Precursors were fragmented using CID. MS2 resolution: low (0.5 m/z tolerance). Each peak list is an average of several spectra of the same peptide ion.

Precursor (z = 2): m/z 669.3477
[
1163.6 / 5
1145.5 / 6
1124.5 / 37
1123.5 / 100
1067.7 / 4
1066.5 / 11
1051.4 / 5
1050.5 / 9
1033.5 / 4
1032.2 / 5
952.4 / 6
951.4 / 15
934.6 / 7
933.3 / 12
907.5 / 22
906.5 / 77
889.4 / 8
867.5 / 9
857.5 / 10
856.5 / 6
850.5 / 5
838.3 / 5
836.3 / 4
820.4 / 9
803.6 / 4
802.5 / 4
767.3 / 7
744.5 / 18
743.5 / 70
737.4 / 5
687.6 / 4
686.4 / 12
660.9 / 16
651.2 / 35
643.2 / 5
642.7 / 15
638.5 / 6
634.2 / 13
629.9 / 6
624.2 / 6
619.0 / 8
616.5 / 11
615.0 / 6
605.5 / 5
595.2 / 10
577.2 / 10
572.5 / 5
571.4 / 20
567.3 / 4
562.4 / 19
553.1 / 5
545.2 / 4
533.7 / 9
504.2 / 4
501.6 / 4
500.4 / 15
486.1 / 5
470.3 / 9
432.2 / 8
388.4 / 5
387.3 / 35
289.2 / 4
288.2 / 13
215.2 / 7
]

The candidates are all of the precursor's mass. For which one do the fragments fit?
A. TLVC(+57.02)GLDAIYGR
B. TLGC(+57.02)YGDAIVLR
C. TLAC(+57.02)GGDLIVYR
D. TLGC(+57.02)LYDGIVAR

TLGC(+57.02)YGDAIVLR, labeled B. Number of matched b and y ions: 5 for A, 20 for B, 5 for C and 11 for D.

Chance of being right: 0.99
Peak labels: b2 (215.2), y2 (288.2), y3 (387.3), y3 M+1 (388.4), b4 (432.2), y4 (500.4), y9^2 (533.7), y10^2 (562.4), a5 (567.3), y5 (571.4), y5 M+1 (572.5), b5-H2O (577.2), b5 (595.2), y11^2 (619.0), b6-H2O (634.2), y6 (686.4), y6 M+1 (687.6), y7 (743.5), y7 M+1 (744.5), b7 (767.3), b8-H2O (820.4), b8 (838.3), y8-NH3 (889.4), y8 (906.5), y8 M+1 (907.5), b9 (951.4), b9 M+1 (952.4), b10-NH3 (1033.5), b10 (1050.5), b10 M+1 (1051.4), y9 (1066.5), y9 M+1 (1067.7), y10 (1123.5), y10 M+1 (1124.5), b11-H2O (1145.5), b11 (1163.6)